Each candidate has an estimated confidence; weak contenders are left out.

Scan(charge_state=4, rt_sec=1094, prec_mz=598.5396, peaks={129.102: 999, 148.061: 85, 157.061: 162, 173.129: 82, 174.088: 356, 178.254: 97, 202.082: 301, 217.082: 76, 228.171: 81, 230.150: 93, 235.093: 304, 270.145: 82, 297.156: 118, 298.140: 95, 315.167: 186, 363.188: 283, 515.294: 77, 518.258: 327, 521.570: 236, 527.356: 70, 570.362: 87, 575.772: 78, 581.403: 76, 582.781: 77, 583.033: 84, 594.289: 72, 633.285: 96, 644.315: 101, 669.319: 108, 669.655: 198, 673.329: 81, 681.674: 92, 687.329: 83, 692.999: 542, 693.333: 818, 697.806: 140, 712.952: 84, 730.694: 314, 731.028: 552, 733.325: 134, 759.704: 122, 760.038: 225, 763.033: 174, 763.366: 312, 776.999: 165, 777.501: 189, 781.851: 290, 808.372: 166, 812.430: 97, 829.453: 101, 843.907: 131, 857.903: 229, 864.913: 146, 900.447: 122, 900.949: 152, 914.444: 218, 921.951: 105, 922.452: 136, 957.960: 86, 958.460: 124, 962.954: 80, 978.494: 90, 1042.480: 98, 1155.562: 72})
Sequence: NSLAVRSTPAEDDSRDSQVKSE, confident, 99%
Error: -0.7 ppm
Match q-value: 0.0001
Protein's organism: Homo sapiens
Assignments:
y1	148.061
y2	235.093
y3	363.188
y9²⁺	518.258
y10²⁺	575.772
y11²⁺	633.285
y12²⁺	697.806
y13²⁺	733.325
y14²⁺	781.851
y14³⁺	521.570
y18³⁺	669.319
y19³⁺	692.999
y20³⁺	730.694
y21³⁺	759.704
b2	202.082
b3	315.167
b8	829.453
b16²⁺	857.903
y2-H2O	217.082
b3-H2O	297.156
b3-NH3	298.140
b8-NH3	812.430
a2	174.088
prec-NH3⁴⁺	594.289
internal VK	228.171
internal TPA	270.145
y18³⁺ 13C	669.655
y19³⁺ 13C	693.333
y20³⁺ 13C	731.028
y21³⁺ 13C	760.038

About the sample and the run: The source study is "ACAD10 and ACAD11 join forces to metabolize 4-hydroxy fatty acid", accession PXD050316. The sample was obtained from Homo sapiens. Sample details: material: cell lysate affinity pull-down; extract: anti-HA pull-down. Enzymatic digestion was performed using Glu-C. The instrument in this experiment was Orbitrap Fusion Lumos; ions were fragmented by HCD.